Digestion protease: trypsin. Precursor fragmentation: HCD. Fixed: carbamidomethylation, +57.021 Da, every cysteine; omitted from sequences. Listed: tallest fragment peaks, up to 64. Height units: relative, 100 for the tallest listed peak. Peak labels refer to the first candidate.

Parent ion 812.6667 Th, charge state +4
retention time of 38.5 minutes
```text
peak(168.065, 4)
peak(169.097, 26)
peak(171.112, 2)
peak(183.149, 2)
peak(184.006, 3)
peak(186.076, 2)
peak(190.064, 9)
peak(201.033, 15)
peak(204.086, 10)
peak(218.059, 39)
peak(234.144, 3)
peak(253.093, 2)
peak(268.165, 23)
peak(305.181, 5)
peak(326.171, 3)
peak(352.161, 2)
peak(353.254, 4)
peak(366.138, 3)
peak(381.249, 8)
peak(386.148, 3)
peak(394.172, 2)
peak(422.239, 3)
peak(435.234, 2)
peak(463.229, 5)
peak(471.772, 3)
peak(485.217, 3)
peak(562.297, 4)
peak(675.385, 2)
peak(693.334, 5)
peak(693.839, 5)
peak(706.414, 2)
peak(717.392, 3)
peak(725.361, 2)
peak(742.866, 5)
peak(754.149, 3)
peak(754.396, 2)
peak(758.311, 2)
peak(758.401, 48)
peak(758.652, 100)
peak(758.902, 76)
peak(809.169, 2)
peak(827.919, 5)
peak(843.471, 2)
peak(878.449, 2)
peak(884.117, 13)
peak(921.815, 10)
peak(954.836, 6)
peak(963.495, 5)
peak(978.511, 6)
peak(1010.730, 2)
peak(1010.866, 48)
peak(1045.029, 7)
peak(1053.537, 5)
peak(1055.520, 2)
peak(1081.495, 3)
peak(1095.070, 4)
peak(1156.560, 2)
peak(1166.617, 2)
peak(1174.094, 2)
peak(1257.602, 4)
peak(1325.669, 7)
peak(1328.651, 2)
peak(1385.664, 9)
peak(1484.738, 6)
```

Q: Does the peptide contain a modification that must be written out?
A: The answer is no.

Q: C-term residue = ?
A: Lysine, i.e. K.

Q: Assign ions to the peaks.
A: a2 = 190.06 | b2 = 218.06 | y2 = 234.14 | int PAV = 268.17 | y3 = 305.18 | int PID = 326.17 | int DHV = 352.16 | int PAVL = 381.25 | b4 = 386.15 | int PIDH = 463.23 | b5 = 485.22 | int PIDHV = 562.30 | y13^2+ = 693.33 | y13^2+ M+1 = 693.84 | int PIDHVY = 725.36 | y14^2+ = 742.87 | y29^4+ = 758.40 | y29^4+ M+1 = 758.65 | y29^4+ M+2 = 758.90 | y16^2+ = 827.92 | y25^3+ = 884.12 | y26^3+ = 921.82 | y27^3+ = 954.84 | y19^2+ = 963.50 | y28^3+ = 978.51 | y29^3+ = 1010.87 | y20^2+ = 1045.03 | y10 = 1156.56 | y11 = 1257.60 | y25^2+ = 1325.67 | y12 = 1328.65 | y13 = 1385.66 | y14 = 1484.74

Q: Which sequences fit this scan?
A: GCPAVLPIDHVYGTLGIVGATTTQRYSDASK (prob. 99%)